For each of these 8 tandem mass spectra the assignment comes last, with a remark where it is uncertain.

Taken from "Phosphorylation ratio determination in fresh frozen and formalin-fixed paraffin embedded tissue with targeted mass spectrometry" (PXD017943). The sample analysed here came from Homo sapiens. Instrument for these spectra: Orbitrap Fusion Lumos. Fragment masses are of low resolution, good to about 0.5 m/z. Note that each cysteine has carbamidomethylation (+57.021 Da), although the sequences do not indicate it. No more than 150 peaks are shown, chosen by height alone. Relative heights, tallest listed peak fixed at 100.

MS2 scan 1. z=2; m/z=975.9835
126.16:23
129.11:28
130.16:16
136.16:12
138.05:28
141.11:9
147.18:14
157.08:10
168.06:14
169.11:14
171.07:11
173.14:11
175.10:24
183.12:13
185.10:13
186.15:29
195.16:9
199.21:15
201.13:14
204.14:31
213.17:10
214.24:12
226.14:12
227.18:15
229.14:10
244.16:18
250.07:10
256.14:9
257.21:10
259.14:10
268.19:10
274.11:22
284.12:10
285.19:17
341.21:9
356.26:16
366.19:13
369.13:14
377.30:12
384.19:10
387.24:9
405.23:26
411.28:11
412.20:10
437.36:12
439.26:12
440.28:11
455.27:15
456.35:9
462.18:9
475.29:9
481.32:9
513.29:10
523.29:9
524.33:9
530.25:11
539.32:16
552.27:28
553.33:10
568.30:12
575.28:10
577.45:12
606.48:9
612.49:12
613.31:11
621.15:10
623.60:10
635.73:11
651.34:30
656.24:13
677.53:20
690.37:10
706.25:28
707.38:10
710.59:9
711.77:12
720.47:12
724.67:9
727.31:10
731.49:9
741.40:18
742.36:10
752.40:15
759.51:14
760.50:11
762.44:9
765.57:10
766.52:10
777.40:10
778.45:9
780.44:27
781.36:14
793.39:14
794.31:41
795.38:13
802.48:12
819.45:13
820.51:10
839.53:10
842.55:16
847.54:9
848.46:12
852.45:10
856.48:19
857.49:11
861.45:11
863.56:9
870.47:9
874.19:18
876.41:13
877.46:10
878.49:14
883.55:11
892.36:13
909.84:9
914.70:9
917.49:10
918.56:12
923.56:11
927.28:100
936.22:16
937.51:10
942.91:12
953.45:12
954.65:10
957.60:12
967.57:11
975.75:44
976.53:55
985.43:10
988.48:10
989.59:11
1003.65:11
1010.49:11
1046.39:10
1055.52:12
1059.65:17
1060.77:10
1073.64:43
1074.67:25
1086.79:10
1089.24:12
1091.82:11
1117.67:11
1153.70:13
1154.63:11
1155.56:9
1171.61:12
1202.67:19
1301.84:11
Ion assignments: 141.11 a_2 | 157.08 y_1-H2O | 169.11 b_2 | 175.10 y_1 | 250.07 b_3-H2O | 268.19 b_3 | 369.13 y_3 | 387.24 b_4-H2O | 405.23 b_4 | 539.32 y_5 | 552.27 b_5 | 553.33 b_5 M+1 | 651.34 b_6 | 752.40 a_7 | 762.44 b_7-H2O | 777.40 y_8-NH3 | 780.44 b_7 | 781.36 b_7 M+1 | 794.31 y_8 | 795.38 y_8 M+1 | 877.46 b_8 | 927.28 precursor-H3PO4++ | 1073.64 y_11-H3PO4 | 1074.67 y_11-H3PO4 M+1 | 1171.61 y_11 | 1202.67 y_12-H3PO4
Leading candidate: APVHFVEPLS(+79.97)PTGVAGHR (confidence 98%)
Precursor mass error: +0.6 ppm; Matched intensity: 25%; From protein: Calmodulin-regulated spectrin-associated protein 1 (CAMSAP1, Q5T5Y3); Protein's organism: Homo sapiens; Measured neutral mass: 1949.952 Da; Stretches of unproven order: A1-P2, L9-S10, P11-G13, V14-A15, G16-H17

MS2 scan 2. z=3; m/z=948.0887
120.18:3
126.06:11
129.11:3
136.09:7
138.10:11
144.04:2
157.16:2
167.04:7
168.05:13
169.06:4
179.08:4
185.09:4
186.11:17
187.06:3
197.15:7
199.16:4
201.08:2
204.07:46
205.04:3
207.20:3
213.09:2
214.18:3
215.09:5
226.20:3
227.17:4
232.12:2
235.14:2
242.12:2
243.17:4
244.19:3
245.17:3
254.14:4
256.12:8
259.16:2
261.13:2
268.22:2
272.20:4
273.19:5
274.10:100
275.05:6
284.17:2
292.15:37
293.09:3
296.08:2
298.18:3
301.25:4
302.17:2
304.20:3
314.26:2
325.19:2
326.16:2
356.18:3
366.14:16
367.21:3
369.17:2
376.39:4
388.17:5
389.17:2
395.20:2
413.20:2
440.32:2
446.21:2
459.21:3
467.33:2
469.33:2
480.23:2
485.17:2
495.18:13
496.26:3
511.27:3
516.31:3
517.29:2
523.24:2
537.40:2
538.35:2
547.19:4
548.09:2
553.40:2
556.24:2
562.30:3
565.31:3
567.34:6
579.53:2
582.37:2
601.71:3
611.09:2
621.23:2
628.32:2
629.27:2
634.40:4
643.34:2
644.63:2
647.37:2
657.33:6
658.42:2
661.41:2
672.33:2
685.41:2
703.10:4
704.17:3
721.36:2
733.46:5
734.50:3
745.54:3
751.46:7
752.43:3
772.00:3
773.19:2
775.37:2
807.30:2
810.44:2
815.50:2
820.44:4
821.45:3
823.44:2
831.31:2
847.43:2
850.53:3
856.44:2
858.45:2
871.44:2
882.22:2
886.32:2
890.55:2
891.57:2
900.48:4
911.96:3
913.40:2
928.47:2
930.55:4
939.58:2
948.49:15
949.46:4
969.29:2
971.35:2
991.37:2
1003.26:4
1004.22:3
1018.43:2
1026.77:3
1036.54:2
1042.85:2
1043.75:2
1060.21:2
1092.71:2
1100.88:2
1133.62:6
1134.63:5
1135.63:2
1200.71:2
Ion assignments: none
Leading candidate: no peptide assigned
Measured neutral mass: 2841.244 Da

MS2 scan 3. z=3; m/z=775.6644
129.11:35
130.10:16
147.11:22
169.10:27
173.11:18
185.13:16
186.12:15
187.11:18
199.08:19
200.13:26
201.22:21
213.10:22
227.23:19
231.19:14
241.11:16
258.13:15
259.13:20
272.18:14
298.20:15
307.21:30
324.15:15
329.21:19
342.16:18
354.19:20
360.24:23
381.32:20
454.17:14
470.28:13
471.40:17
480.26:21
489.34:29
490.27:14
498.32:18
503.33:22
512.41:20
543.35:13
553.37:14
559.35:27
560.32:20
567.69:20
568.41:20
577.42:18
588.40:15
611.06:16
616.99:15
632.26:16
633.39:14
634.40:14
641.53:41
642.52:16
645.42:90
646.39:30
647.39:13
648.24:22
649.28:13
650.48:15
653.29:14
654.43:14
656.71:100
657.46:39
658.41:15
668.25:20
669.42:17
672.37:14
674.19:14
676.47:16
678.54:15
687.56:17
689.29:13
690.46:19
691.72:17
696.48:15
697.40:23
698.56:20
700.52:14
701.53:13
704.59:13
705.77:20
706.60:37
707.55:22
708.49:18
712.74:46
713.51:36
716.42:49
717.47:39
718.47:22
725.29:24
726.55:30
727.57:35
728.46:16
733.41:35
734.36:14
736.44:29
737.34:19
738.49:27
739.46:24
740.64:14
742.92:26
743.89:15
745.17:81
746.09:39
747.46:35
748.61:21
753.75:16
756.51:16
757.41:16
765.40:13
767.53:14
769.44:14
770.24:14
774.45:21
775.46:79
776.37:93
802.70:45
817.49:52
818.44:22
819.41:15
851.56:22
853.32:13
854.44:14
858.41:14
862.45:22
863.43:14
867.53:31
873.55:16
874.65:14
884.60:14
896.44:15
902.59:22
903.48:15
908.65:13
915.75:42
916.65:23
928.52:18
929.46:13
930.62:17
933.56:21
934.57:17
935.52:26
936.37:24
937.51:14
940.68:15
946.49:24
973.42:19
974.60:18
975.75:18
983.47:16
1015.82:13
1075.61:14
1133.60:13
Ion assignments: 129.11 y_1-H2O | 147.11 y_1 | 354.19 b_3 | 360.24 y_3 | 489.34 y_4 | 588.40 y_5 | 641.53 b_12-H3PO4++ | 645.42 y_6 | 690.46 b_12++ | 716.42 y_7 | 817.49 y_8 | 818.44 y_8 M+1 | 867.53 b_8 | 873.55 y_16++ | 946.49 y_9 | 983.47 b_18++ | 1075.61 y_10
Leading candidate: SEHPESSLS(+79.97)SEEETAGVENVK (confidence 30%) / SEHPES(+79.97)SLSSEEETAGVENVK (confidence 25%) / SEHPESS(+79.97)LSSEEETAGVENVK (confidence 20%) / SEHPESSLSS(+79.97)EEETAGVENVK (confidence 15%)
Positional isomers that this scan does not fully resolve.
From protein: Receptor-type tyrosine-protein phosphatase N2 (PTPRN2, Q92932); Protein's organism: Homo sapiens; Measured neutral mass: 2323.971 Da

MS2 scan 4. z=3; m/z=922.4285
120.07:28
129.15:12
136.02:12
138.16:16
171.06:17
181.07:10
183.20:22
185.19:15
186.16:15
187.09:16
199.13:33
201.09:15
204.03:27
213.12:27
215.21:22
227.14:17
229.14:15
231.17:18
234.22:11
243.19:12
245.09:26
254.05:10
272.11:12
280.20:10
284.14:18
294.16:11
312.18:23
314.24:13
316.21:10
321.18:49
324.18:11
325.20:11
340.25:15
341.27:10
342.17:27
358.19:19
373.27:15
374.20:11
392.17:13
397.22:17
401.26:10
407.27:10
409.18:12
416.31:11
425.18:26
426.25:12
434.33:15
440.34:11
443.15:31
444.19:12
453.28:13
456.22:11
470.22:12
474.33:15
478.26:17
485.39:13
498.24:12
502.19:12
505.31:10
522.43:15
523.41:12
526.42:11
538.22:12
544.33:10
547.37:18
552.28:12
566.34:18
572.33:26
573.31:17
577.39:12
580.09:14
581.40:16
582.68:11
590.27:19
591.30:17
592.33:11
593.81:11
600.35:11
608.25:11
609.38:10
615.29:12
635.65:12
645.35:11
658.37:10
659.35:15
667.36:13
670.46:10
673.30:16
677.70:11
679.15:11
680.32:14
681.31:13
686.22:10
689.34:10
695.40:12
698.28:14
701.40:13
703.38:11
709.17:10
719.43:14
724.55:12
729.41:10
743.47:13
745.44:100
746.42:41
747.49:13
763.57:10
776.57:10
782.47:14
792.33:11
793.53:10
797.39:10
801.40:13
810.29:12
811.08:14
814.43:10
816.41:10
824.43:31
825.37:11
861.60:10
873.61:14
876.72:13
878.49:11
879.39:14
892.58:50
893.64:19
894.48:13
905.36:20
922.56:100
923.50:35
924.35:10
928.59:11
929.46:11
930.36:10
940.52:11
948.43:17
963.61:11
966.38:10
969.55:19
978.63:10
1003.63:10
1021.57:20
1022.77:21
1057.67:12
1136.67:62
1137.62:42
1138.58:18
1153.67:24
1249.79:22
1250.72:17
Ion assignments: 120.07 imm. F | 129.15 y_1-H2O | 213.12 b_2-H2O | 231.17 b_2 | 234.22 y_2 | 321.18 y_3 | 342.17 b_3-H2O | 416.31 y_4-H2O | 434.33 y_4 | 443.15 b_4-H2O | 444.19 b_4-H2O M+1 | 547.37 y_5 | 590.27 b_5-H2O | 608.25 b_5 | 695.40 b_6 | 745.44 y_7 | 792.33 b_7-H2O | 810.29 b_7 | 879.39 b_8-H2O | 892.58 y_8 | 893.64 y_8 M+1 | 966.38 b_9-H3PO4 | 978.63 y_17++ | 1021.57 y_9 | 1136.67 y_10 | 1137.62 y_10 M+1 | 1249.79 y_11 | 1250.72 y_11 M+1
Leading candidate: ETETFSDSS(+79.97)PIEIIDEFPTLISSK (confidence 80%) / ETETFSDS(+79.97)SPIEIIDEFPTLISSK (confidence 20%)
Positional isomers that this scan does not fully resolve.
From protein: Reticulon-4 (RTN4, Q9NQC3); Protein's organism: Homo sapiens; Measured neutral mass: 2764.264 Da

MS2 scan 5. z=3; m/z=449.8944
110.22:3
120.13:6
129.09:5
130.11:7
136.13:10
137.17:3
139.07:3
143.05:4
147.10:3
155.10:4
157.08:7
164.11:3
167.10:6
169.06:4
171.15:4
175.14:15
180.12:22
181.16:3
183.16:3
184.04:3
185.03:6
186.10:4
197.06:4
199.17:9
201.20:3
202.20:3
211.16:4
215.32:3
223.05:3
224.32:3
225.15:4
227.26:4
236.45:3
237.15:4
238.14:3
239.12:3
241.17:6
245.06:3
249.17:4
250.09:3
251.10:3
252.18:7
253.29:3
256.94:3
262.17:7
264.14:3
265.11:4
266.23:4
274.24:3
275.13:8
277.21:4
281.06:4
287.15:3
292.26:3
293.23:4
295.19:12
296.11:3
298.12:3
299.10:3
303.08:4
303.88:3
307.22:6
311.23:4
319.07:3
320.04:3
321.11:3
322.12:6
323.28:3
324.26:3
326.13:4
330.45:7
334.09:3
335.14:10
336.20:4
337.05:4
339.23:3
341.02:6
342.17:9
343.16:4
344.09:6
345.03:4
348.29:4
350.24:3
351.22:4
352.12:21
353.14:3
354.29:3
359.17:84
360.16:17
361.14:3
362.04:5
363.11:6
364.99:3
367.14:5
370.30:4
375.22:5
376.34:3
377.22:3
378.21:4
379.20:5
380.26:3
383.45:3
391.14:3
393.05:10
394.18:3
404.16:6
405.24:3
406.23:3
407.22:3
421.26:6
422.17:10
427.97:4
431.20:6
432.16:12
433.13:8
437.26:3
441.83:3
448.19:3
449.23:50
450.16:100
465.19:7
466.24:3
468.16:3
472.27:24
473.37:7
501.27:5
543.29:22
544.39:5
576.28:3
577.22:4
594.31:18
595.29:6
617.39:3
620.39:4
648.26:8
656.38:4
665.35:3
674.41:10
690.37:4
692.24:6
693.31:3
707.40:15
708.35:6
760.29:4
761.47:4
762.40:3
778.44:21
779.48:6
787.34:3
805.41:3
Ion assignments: 157.08 y_1-H2O | 167.10 b_2-H3PO4 | 175.14 y_1 | 180.12 y_3++ | 262.17 y_2 | 265.11 b_2 | 295.19 b_3-H3PO4 | 342.17 y_3-NH3 | 352.12 b_4-H3PO4 | 353.14 b_4-H3PO4 M+1 | 359.17 y_3 | 360.16 y_3 M+1 | 393.05 b_3 | 394.18 b_3 M+1 | 422.17 a_4 | 432.16 b_4-H2O | 465.19 b_5-H3PO4 | 466.24 b_5-H3PO4 M+1 | 472.27 y_4 | 473.37 y_4 M+1 | 543.29 y_5 | 544.39 y_5 M+1 | 594.31 b_6-H3PO4 | 595.29 b_6-H3PO4 M+1 | 656.38 y_6 | 692.24 b_6 | 693.31 b_6 M+1 | 707.40 b_7-H3PO4 | 708.35 b_7-H3PO4 M+1 | 778.44 b_8-H3PO4 | 779.48 b_8-H3PO4 M+1 | 805.41 b_7
Leading candidate: S(+79.97)PQGLELALPSR (confidence 99%)
Precursor mass error: +1.4 ppm; Matched intensity: 39%; From protein: Ankyrin-2 (ANK2, Q01484); Protein's organism: Homo sapiens; Measured neutral mass: 1346.661 Da; Stretches of unproven order: S1-P2, G4-E6

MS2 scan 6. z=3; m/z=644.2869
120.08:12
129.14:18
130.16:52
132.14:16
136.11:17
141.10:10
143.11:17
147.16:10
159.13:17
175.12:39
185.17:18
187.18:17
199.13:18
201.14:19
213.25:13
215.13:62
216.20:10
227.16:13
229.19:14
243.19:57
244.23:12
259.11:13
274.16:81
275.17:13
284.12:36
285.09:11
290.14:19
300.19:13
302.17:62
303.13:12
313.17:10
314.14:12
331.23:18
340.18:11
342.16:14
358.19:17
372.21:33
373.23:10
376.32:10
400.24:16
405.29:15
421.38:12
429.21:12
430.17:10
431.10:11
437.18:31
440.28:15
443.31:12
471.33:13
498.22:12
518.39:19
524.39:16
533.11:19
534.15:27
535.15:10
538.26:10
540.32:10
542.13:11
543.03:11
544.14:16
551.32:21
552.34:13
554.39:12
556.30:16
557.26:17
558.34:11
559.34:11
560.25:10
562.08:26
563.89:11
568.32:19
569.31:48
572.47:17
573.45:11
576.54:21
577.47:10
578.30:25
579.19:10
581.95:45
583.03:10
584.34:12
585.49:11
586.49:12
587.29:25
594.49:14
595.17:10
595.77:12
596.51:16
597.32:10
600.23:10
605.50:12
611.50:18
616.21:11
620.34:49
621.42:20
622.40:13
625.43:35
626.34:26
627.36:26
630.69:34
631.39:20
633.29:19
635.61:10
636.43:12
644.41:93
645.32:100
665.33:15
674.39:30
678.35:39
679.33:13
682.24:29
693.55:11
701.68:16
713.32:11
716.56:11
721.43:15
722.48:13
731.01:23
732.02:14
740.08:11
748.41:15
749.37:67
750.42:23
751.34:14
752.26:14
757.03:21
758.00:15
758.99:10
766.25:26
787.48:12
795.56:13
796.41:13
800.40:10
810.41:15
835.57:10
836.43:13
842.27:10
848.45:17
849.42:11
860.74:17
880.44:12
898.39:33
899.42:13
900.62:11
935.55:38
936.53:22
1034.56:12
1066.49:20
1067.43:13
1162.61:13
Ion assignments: 147.16 y_1 | 215.13 a_2 | 243.19 b_2 | 331.23 y_3 | 372.21 b_3 | 373.23 b_3 M+1 | 400.24 y_4-H3PO4 | 471.33 b_4 | 498.22 y_4 | 581.95 y_11-H3PO4++ or y_10++ | 584.34 b_5 | 625.43 y_12-H3PO4++ | 630.69 y_11++ | 674.39 y_12++ | 713.32 y_6 | 731.01 y_13++ | 810.41 y_7
Leading candidate: IEEVLSPEGS(+79.97)PSKS(+79.97)PSK (confidence 70%) / IEEVLSPEGS(+79.97)PSKSPS(+79.97)K (confidence 20%)
Positional isomers that this scan does not fully resolve.
From protein: Gamma-adducin (ADD3, Q9UEY8); Protein's organism: Homo sapiens; Measured neutral mass: 1929.839 Da

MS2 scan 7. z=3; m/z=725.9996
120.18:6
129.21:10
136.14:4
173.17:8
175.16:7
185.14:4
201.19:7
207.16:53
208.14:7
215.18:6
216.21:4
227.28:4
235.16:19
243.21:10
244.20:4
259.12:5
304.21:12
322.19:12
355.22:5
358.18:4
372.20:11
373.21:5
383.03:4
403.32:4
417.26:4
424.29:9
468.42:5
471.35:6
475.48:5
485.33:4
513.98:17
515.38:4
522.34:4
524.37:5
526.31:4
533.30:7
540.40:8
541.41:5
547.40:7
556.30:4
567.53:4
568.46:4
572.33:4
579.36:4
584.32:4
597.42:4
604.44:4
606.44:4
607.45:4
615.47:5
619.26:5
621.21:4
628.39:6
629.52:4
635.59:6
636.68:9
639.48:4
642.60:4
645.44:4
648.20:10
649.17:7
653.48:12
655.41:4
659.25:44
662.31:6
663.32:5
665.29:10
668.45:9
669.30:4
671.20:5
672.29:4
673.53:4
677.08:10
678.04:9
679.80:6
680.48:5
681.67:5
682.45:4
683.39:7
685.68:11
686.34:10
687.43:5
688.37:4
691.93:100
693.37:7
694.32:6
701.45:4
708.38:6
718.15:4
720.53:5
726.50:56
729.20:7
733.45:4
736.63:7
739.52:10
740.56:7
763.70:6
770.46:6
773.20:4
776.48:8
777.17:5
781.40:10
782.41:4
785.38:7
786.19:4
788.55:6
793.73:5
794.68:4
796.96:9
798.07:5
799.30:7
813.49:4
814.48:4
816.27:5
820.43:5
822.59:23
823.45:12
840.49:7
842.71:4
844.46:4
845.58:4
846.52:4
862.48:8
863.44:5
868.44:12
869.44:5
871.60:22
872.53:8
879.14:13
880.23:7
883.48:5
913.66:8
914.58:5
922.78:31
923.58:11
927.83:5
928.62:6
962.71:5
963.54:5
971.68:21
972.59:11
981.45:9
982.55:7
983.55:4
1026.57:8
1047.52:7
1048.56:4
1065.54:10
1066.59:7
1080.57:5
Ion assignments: 120.18 imm. F | 175.16 y_1 | 207.16 a_2 | 235.16 b_2 | 304.21 y_2 | 322.19 b_3 | 403.32 y_3 | 540.40 y_4 | 636.68 y_11-H3PO4++ | 648.20 y_17+++ | 668.45 y_5 | 669.30 y_5 M+1 | 685.68 y_11++ | 739.52 y_6 | 822.59 y_15-H3PO4++ or y_7-H2O | 840.49 y_7 | 871.60 y_15++ | 879.14 y_16-H3PO4++ or b_16-NH3++ | 922.78 y_17-H3PO4++ | 971.68 y_17++ | 1065.54 y_9 | 1066.59 y_9 M+1
Leading candidate: SFSLGDLSHS(+79.97)PQTAQHVER (confidence 95%) / SFSLGDLS(+79.97)HSPQTAQHVER (confidence 5%)
Positional isomers that this scan does not fully resolve.
Precursor mass error: +1.1 ppm; Matched intensity: 25%; From protein: Coiled-coil domain-containing protein 177 (CCDC177, Q9NQR7); Protein's organism: Homo sapiens; Measured neutral mass: 2174.977 Da; Stretches of unproven order: S1-F2, G5-S8, H9-S10, P11-Q12

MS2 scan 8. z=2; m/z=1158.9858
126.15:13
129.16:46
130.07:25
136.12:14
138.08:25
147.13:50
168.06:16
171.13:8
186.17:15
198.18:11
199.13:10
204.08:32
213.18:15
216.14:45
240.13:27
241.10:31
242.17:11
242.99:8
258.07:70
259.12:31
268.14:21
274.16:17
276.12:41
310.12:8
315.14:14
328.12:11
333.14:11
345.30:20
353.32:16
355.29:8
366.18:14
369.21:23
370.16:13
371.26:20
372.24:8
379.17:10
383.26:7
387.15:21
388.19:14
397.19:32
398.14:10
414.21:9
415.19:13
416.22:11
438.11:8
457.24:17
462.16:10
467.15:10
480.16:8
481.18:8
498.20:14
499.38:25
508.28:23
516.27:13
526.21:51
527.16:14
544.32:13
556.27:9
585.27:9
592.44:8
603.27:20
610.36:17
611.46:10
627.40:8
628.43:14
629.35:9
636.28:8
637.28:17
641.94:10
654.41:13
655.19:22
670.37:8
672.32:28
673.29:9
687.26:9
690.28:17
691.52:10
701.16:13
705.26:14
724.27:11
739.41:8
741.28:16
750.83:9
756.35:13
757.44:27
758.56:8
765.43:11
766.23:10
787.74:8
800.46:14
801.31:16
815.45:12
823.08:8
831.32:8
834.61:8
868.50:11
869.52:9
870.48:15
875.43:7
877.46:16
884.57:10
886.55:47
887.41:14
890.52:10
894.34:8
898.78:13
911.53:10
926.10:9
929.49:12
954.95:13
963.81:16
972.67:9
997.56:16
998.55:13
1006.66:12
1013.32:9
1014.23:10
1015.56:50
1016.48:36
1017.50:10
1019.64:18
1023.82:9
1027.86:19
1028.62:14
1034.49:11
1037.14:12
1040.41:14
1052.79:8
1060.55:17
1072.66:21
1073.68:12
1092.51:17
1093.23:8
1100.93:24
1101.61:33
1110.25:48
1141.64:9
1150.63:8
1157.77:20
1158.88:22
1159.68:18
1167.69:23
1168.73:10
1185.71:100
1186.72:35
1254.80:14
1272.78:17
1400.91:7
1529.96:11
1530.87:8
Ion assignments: 129.16 y_1-H2O | 147.13 y_1 | 276.12 y_2 | 353.32 b_3-H2O | 371.26 b_3 | 499.38 b_4 | 516.27 y_4-H2O | 603.27 y_5-H2O | 610.36 b_5-H2O | 628.43 b_5 | 690.28 y_6-H3PO4 | 739.41 b_6-H2O | 757.44 b_6 | 758.56 b_6 M+1 | 868.50 b_7-H2O | 886.55 b_7 | 887.41 b_7 M+1 | 997.56 b_8-H2O | 1015.56 b_8 | 1016.48 b_8 M+1 | 1034.49 y_9-H3PO4 | 1072.66 b_9 | 1073.68 b_9 M+1 | 1110.25 precursor-H3PO4++ | 1185.71 b_10 | 1186.72 b_10 M+1 | 1272.78 b_11 | 1400.91 b_12
Leading candidate: KLEKEEEEGISQES(+79.97)SEEEQ (confidence 60%) / KLEKEEEEGISQESS(+79.97)EEEQ (confidence 40%)
Positional isomers that this scan does not fully resolve.
From protein: High mobility group protein HMG-I/HMG-Y (HMGA1, P17096); Protein's organism: Homo sapiens; Measured neutral mass: 2315.957 Da